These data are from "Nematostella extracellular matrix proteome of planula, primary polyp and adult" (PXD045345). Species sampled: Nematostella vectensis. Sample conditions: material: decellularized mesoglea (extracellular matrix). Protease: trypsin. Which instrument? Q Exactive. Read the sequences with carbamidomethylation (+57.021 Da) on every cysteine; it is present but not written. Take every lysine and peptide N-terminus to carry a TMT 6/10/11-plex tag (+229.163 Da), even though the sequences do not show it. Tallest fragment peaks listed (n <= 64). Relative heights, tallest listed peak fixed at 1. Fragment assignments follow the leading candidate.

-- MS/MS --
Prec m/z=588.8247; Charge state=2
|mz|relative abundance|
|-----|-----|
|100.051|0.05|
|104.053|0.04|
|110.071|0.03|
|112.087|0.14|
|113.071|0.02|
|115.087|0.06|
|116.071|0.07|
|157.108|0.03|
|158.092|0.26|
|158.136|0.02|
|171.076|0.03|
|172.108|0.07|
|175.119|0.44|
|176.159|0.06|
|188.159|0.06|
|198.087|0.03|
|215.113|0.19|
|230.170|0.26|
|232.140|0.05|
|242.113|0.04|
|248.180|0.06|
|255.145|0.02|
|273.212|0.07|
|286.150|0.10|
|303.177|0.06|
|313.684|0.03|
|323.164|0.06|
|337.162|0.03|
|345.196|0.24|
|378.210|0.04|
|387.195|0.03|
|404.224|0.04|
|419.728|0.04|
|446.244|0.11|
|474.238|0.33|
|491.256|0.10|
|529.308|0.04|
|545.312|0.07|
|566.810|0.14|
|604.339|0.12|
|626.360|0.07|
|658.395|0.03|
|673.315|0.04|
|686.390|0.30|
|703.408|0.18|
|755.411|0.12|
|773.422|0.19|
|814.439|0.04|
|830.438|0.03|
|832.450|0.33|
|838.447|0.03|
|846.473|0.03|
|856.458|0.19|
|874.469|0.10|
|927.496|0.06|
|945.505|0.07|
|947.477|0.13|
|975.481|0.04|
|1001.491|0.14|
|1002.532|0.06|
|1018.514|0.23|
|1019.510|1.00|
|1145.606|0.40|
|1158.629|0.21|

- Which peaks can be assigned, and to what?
  175.119,y1
232.140,y2
303.177,y3
404.224,y4
491.256,y5
604.339,y6
703.408,y7
832.450,y8
345.196,b1
474.238,b2
686.390,b4
773.422,b5
874.469,b6
945.505,b7
1002.532,b8
157.108,y1-18
158.092,y1-17
215.113,y2-17
286.150,y3-17
387.195,y4-17
814.439,y8-18
755.411,b5-18
856.458,b6-18
927.496,b7-18
446.244,a2
545.312,a3
658.395,a4
846.473,a6
112.087,immonium R-17
230.170,tag ion

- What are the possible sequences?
  1. DEVLSTAGR | 99%

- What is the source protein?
  C2 domain-containing protein (NEMVEDRAFT_v1g166469, A7S4W3), residues 3 to 11.

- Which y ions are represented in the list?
  y1, y2, y3, y4, y5, y6, y7 and y8.